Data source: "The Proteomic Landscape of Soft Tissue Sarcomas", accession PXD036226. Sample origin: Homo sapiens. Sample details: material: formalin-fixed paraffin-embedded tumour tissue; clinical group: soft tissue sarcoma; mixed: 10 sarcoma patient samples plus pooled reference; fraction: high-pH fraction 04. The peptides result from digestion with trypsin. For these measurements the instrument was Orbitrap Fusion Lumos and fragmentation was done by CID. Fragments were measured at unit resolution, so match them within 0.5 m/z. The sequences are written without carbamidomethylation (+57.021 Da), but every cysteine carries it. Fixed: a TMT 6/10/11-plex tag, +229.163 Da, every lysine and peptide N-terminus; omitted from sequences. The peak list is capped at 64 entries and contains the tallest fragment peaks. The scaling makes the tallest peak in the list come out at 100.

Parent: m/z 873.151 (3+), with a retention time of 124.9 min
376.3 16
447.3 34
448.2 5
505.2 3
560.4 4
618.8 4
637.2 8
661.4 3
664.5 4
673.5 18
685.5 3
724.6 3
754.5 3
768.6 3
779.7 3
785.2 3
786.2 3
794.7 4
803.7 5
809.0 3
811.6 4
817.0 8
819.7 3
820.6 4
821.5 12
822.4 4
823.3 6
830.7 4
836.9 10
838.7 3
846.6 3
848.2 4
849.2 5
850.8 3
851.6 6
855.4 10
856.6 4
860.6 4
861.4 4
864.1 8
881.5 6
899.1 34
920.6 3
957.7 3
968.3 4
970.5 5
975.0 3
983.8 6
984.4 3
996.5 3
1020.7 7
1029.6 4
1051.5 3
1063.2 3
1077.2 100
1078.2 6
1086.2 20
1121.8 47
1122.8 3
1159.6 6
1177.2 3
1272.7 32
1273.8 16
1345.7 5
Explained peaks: 376.3 is y1 | 447.3 is y2 | 448.2 is y2 isotope | 560.4 is y3 | 661.4 is y4 | 673.5 is y10 2+ | 811.6 is y12 2+ | 821.5 is y5 | 822.4 is y5 isotope | 881.5 is b5 | 899.1 is b13 2+ | 920.6 is y6 | 996.5 is b6 | 1029.6 is b15 2+ | 1077.2 is b16-H2O 2+ | 1086.2 is b16 2+ | 1121.8 is b17 2+ | 1272.7 is b8 | 1273.8 is b8 isotope | 1345.7 is y10
Sequence: FIFPFDYLPAEQVCTIAK, confident, 99%
PTMs: only the fixed ones
Molecular formula: C120[13C]8H191N23[15N]2O31S
Explained intensity: 65%
Backbone bonds with an ion: 9 of 17
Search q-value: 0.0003
Measured neutral mass: 2616.431 Da
Order not fixed by the main ion series: F1-F5, Y7-L8, P9-Q12